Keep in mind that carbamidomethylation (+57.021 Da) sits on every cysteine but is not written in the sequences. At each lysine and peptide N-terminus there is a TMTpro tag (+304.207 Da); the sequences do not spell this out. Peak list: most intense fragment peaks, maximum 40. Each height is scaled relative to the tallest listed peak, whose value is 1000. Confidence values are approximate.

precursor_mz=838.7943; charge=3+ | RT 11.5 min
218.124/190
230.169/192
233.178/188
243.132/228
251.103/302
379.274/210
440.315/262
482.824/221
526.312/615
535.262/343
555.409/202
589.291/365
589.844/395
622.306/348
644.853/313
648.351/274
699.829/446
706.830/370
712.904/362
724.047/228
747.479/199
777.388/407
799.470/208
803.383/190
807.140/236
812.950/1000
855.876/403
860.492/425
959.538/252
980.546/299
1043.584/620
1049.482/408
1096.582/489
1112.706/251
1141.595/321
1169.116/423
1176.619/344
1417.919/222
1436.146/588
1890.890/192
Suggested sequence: KGLGTDEDSLIEIICSR 90%
Molecular formula: C95[13C]14H186N24[15N]4O36S; Monoisotopic mass: 2513.3656 Da; Intensity explained: 22%; Bond coverage: 6 of 16; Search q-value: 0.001; Precursor neutral mass: 2513.361 Da
Fragment matches:
812.95 b10(2+)
860.49 b11-H2O(2+)
777.39 y6
712.90 b8(2+)
535.26 y4
648.35 y5
482.82 b4(2+)

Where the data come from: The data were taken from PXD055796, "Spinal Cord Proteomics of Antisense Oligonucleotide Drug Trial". This one is from Homo sapiens. Sample conditions: run type: fraction series; material: spinal cord tissue; extract: high-pH reversed-phase peptide fraction; fraction: 86. Protein cleavage by trypsin. Instrument: Orbitrap Astral, HCD.